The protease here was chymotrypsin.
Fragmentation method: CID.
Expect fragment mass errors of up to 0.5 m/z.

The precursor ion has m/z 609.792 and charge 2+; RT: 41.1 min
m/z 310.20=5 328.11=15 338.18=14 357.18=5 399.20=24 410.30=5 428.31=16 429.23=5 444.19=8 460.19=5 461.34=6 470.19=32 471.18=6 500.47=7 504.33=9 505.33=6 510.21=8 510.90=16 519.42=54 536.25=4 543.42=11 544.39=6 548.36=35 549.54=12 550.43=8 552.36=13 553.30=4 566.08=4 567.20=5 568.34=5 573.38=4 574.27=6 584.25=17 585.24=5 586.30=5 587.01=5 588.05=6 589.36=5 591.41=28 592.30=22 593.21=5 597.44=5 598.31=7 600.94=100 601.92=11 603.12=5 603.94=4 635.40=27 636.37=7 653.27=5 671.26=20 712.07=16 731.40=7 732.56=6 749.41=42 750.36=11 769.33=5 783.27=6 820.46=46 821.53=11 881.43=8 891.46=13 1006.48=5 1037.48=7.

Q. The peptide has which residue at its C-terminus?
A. Y, that is, tyrosine.

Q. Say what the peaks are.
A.
m/z 310.20: b3-H2O
m/z 328.11: b3
m/z 338.18: y2
m/z 399.20: b4
m/z 470.19: b5
m/z 471.18: b5 isotope
m/z 519.42: b10^2+
m/z 543.42: y10-H2O^2+
m/z 548.36: y4
m/z 549.54: y4 isotope
m/z 552.36: y10^2+
m/z 567.20: b6-NH3
m/z 584.25: b6
m/z 585.24: b6 isotope
m/z 600.94: prec-H2O^2+
m/z 635.40: y5
m/z 636.37: y5 isotope
m/z 653.27: b7-H2O
m/z 671.26: b7
m/z 731.40: y6-H2O
m/z 749.41: y6
m/z 820.46: y7
m/z 821.53: y7 isotope
m/z 881.43: b9
m/z 891.46: y8
m/z 1006.48: y9
m/z 1037.48: b10

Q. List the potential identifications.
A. DPDAANSPIRY
Match confidence: almost certain, 99%

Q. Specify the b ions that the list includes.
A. b3, b4, b5, b6, b7, b9 and b10.

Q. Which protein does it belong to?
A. Cadherin-11 (CDH11, P55287), residues 409 to 419.

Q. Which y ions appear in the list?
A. y2, y4, y5, y6, y7, y8, y9 and y10.